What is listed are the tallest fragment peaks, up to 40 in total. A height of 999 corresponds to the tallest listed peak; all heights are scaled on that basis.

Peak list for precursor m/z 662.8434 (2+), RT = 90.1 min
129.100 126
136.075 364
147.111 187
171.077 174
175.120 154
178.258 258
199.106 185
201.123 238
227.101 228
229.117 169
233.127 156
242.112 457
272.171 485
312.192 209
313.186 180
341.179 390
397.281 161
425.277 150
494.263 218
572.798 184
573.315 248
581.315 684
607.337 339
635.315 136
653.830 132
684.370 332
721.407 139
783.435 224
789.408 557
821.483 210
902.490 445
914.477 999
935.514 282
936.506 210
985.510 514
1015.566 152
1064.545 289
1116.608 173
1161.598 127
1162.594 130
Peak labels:
147.111	y1
494.263	y4
607.337	y5
821.483	y7
935.514	y8
1064.545	y9
1161.598	y10
581.315	y10++
129.100	y1-H2O
572.798	y10-NH3++
233.127	a2
653.830	precursor-H2O++
136.075	Imm-Y
1162.594	y10 M+1
Peptide candidates:
1) YPENTLLAFEK	secure
PTMs: none
Molecular formula: C62H93N13O19
Monoisotopic mass: 1323.6711 Da
Observed mass: 1323.672 Da

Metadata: Conditions of this sample: organism: Saccharomyces cerevisiae. Protease for the digest: trypsin. These are HCD spectra.